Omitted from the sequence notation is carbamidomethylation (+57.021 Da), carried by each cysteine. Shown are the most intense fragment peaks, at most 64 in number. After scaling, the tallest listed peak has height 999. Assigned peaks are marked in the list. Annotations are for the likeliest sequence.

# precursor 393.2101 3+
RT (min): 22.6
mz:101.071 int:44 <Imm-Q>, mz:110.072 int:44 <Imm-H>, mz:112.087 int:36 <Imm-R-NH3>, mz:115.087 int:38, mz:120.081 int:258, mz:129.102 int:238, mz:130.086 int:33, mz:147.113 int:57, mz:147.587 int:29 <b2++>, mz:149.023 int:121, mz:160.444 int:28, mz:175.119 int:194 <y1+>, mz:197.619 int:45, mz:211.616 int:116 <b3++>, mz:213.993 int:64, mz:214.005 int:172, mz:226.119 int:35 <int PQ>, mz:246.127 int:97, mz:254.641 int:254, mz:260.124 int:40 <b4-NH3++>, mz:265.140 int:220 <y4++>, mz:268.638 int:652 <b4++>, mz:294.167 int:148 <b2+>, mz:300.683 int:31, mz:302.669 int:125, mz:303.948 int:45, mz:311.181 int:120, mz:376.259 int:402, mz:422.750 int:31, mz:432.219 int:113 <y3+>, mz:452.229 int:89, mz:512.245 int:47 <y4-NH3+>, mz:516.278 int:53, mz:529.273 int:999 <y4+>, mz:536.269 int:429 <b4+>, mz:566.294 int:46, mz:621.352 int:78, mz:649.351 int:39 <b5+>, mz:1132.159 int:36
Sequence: RHQNLPQER (99%)
Modifications: none
Formula: C48H80N20O15
Theoretical neutral mass: 1176.6112 Da
Precursor mass error: -2.3 ppm
Share of listed intensity explained: 56%
Bond coverage: 6 of 8
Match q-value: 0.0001
Protein's organism: Mus musculus
Precursor neutral mass: 1176.608 Da

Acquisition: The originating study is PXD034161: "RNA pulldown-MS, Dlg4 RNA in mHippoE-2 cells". Species of origin: Mus musculus. Conditions of this sample: strain: mHippoE-2; material: hippocampal cell line lysate; extract: RNA pulldown, streptavidin-agarose, biotin elution. The protease here was trypsin. Measured on Q Exactive HF.